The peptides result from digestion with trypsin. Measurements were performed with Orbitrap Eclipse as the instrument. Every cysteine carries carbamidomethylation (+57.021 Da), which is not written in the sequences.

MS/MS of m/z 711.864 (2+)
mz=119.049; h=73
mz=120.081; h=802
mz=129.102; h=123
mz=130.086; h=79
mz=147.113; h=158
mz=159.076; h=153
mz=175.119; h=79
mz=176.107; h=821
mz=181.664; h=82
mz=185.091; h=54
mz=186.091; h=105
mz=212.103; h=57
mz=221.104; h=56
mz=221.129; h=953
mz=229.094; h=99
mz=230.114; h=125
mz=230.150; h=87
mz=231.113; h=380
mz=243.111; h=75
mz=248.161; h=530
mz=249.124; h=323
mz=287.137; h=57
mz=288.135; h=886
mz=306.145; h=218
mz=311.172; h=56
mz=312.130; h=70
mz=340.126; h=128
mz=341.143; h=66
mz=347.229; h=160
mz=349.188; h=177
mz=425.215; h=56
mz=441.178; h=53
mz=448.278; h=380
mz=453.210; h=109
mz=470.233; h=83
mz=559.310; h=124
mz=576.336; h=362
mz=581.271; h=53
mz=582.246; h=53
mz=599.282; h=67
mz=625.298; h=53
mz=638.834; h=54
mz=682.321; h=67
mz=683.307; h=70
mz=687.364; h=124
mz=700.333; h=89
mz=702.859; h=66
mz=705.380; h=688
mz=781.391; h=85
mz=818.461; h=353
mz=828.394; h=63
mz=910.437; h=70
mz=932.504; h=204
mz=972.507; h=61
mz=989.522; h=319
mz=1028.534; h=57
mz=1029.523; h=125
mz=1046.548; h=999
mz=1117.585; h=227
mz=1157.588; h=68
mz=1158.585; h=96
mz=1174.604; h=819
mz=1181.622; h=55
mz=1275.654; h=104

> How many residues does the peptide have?
Length: 14 residues.

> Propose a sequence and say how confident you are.
FTGAGGNLEQTVTK
Confidence: 99%

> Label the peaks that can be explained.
{"120.081": "Imm-F", "129.102": "y1-H2O+", "130.086": "y1-NH3+", "147.113": "y1+", "159.076": "int(TG)", "212.103": "int(QT-H2O)", "221.129": "a2+", "229.094": "int(GGN)", "230.114": "int(QT)", "230.150": "y2-H2O+", "231.113": "b2-H2O+", "243.111": "int(GAGG)", "248.161": "y2+", "249.124": "b2+", "287.137": "int(TGAG)", "288.135": "b3-H2O+", "306.145": "b3+", "347.229": "y3+", "448.278": "y4+", "559.310": "y5-NH3+", "576.336": "y5+", "687.364": "y6-H2O+", "702.859": "prec-H2O++", "705.380": "y6+", "818.461": "y7+", "932.504": "y8+", "972.507": "y9-NH3+", "989.522": "y9+", "1028.534": "y10-H2O+", "1029.523": "y10-NH3+", "1046.548": "y10+", "1117.585": "y11+", "1157.588": "y12-NH3+", "1158.585": "y12-NH3+ M+1", "1174.604": "y12+", "1275.654": "y13+"}

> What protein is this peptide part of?
Ribonuclease E (rne, P71905), residues 653 to 666.

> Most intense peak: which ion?
For m/z 1046.548, the assignment is y10+: the last 10 residues (GGNLEQTVTK), charge 1+.

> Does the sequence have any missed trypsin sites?
No site was missed.